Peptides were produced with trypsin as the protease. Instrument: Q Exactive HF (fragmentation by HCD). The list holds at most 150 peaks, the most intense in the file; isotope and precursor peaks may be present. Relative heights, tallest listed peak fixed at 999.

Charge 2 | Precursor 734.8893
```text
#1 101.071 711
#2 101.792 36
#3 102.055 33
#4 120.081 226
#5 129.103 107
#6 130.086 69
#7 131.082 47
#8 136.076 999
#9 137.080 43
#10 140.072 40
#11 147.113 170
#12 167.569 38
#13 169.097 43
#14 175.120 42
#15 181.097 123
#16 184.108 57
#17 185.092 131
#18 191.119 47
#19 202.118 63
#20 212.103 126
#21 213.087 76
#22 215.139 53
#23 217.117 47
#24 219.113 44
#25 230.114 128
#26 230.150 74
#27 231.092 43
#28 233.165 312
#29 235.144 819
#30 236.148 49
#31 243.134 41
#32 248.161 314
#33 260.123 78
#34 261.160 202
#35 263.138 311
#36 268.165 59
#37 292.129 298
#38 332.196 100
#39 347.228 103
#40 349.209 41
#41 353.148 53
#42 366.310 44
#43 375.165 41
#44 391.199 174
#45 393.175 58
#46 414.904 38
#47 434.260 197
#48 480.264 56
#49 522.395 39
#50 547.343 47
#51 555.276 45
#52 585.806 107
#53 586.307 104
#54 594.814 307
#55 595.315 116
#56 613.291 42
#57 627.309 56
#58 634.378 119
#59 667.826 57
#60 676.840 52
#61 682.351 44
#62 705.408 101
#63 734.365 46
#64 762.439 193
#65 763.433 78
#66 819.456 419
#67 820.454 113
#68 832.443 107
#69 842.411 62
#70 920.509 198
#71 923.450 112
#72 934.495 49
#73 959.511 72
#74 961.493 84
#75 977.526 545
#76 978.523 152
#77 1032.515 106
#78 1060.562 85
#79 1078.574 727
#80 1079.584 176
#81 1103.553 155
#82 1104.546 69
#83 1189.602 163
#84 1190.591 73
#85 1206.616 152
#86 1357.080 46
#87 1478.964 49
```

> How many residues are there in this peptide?
The peptide is 15 residues long.

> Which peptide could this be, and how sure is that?
VYQTGTGGASLSVTK 0.90

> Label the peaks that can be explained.
101.071 -> immonium Q | 129.103 -> y1-H2O | 130.086 -> y1-NH3 | 136.076 -> immonium Y | 137.080 -> immonium Y iso1 | 147.113 -> y1 | 202.118 -> int QT-CO | 212.103 -> int QT-H2O | 230.114 -> int QT | 230.150 -> y2-H2O | 235.144 -> a2 | 236.148 -> a2 iso1 | 248.161 -> y2 | 260.123 -> int TGT | 263.138 -> b2 | 292.129 -> int YQ | 347.228 -> y3 | 375.165 -> int YQT-H2O | 391.199 -> b3 | 393.175 -> int YQT | 434.260 -> y4 | 480.264 -> y11-H2O(2+) | 547.343 -> y5 | 594.814 -> y13-H2O(2+) | 595.315 -> y13-H2O(2+) iso1 | 634.378 -> y6 | 676.840 -> y14-NH3(2+) | 705.408 -> y7 | 762.439 -> y8 | 819.456 -> y9 | 820.454 -> y9 iso1 | 920.509 -> y10 | 959.511 -> y11-H2O | 977.526 -> y11 | 978.523 -> y11 iso1 | 1060.562 -> y12-H2O | 1078.574 -> y12 | 1079.584 -> y12 iso1 | 1189.602 -> y13-NH3 | 1206.616 -> y13

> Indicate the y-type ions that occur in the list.
y1, y2, y3, y4, y5, y6, y7, y8, y9, y10, y11, y12 and y13.

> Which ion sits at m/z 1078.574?
m/z 1078.574 is due to y12, that is, the last 12 residues (TGTGGASLSVTK), charge 1+.

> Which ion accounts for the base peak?
m/z 136.076 = immonium Y; the immonium ion of tyrosine.